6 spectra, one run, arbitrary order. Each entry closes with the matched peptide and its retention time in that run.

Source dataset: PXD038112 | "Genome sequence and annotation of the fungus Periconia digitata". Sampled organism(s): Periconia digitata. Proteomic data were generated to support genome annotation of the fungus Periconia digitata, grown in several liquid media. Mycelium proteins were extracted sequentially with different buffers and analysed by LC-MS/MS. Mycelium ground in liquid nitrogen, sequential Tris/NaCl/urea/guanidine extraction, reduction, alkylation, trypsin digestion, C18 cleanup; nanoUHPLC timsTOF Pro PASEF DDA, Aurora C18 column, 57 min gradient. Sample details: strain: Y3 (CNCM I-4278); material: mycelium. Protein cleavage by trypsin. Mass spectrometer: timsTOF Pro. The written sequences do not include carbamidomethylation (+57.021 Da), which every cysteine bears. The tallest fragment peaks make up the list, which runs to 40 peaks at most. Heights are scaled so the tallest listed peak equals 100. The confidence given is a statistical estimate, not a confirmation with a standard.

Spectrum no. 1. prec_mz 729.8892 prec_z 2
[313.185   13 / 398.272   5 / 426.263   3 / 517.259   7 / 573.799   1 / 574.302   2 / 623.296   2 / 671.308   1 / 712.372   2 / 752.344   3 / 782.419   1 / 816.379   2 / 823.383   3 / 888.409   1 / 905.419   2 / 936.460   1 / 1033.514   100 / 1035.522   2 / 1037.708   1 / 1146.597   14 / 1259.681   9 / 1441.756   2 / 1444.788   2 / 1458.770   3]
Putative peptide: AQLLPLAEEEFAK, 0.99
Identified fragments:
mz,ion
1033.51,y9
1146.60,y10
313.19,b3
1259.68,y11
517.26,y9++
398.27,a4
823.38,y7
1458.77,prec
426.26,b4
752.34,y6
623.30,y5
936.46,y8
573.80,y10++
tR = 34.0 min

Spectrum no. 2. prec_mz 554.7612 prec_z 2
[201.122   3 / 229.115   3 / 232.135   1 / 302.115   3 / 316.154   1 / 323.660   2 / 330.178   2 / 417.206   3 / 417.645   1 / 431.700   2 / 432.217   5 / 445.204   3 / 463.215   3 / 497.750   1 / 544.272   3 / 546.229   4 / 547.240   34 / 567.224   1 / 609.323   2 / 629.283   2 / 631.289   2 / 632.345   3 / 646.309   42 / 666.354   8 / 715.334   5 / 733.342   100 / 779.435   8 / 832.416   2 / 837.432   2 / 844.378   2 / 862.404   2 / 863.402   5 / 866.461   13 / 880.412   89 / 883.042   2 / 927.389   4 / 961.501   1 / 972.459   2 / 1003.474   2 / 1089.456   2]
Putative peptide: DLFSVDAEGR, 0.99
Identified fragments:
mz,ion
733.34,y7
880.41,y8
646.31,y6
547.24,y5
715.33,y7-H2O
432.22,y4
201.12,a2
445.20,b4-H2O
463.22,b4
544.27,b5-H2O
229.12,b2
862.40,y8-H2O
629.28,y6-NH3
431.70,y8-H2O++
323.66,y6++
232.14,y2
tR = 29.3 min

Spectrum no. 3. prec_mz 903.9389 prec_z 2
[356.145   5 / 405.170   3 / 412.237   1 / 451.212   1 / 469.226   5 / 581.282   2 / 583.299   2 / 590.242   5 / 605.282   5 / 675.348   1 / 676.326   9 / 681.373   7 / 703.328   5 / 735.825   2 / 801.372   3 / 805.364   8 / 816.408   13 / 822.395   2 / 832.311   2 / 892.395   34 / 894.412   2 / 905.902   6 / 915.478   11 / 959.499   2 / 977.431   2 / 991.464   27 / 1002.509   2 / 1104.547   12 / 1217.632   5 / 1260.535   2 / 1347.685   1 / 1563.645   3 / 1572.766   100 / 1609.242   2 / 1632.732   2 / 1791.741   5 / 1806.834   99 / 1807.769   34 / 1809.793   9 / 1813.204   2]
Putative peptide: YAPEELIVSEATVDDR, 0.99
Identified fragments:
mz,ion
1572.77,y14
892.40,y8
991.46,y9
816.41,b7
1104.55,y10
915.48,b8
676.33,y6
805.36,y7
681.37,int PEELIV
1217.63,y11
605.28,y5
703.33,b6
590.24,b5
356.15,int PEE
469.23,int PEEL
405.17,y3
1002.51,b9
tR = 32.6 min

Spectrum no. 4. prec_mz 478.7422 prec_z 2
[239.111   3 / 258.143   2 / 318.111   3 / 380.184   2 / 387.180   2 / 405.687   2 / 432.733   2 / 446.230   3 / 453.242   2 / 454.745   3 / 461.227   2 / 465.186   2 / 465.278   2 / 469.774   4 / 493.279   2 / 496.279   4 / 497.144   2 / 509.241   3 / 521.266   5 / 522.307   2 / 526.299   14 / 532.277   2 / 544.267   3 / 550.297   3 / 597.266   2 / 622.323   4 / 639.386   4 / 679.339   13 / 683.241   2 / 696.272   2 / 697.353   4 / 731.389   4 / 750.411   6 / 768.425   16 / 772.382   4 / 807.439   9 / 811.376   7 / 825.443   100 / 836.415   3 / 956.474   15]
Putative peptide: MGEIIHEK, 0.99
Identified fragments:
mz,ion
825.44,y7
768.43,y6
526.30,y4
807.44,y7-H2O
750.41,y6-H2O
639.39,y5
318.11,b3
258.14,y2-H2O
405.69,b7++
493.28,int EIIH
tR = 10.2 min

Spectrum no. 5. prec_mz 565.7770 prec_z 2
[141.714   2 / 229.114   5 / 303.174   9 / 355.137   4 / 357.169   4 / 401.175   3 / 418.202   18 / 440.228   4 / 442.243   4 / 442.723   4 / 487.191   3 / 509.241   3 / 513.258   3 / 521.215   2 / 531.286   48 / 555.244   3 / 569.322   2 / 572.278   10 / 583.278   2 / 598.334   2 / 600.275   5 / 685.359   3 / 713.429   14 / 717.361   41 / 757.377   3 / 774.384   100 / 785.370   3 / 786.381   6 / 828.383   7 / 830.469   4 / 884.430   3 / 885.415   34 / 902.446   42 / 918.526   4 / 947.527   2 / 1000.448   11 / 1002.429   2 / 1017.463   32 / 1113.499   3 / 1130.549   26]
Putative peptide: LDQGWLDQR, 0.99
Identified fragments:
mz,ion
774.38,y6
531.29,y4
902.45,y7
717.36,y5
885.42,y7-NH3
1017.46,y8
1130.55,prec
418.20,y3
1000.45,y8-NH3
572.28,a5
303.17,y2
828.38,b7
229.11,b2
600.28,b5
442.72,y7-H2O++
357.17,b3
884.43,y7-H2O
487.19,int DQGW
401.18,y3-NH3
509.24,y8++
tR = 23.9 min

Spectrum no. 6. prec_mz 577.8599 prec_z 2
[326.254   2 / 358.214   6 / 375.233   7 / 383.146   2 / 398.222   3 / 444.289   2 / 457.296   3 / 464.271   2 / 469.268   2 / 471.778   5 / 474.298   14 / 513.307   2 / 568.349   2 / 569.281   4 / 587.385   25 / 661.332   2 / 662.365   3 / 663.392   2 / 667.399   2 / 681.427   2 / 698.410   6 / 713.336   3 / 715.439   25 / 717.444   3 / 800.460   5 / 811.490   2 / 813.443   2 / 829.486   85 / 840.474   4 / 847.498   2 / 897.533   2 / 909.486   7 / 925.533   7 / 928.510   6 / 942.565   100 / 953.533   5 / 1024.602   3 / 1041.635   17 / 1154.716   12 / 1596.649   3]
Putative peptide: IVLNQIVSLR, 0.99
Identified fragments:
mz,ion
942.57,y8
829.49,y7
587.39,y5
715.44,y6
1041.64,y9
474.30,y4
1154.72,prec
925.53,y8-NH3
375.23,y3
698.41,y6-NH3
1024.60,y9-NH3
568.35,b5
681.43,b6
tR = 32.6 min